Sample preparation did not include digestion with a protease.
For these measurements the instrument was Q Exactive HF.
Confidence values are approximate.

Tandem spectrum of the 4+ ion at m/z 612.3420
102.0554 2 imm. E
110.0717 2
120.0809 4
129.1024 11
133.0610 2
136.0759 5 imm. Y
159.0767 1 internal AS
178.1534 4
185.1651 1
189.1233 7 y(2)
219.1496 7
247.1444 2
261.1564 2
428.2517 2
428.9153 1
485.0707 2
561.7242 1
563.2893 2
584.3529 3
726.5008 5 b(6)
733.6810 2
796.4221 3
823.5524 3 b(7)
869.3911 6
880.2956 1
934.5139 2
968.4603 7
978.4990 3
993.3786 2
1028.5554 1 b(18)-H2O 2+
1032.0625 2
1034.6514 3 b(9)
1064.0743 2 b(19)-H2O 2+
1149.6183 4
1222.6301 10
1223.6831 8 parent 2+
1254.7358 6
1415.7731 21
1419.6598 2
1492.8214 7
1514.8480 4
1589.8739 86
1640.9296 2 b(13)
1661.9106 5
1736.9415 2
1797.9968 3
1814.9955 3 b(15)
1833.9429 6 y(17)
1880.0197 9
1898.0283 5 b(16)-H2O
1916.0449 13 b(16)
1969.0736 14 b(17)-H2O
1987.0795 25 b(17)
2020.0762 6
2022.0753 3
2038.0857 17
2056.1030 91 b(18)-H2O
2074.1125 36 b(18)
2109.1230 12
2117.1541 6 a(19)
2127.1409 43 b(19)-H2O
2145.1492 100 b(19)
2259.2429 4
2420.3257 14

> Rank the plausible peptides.
KTKRVLPPNWKYESSTASALVA
Conf.: firm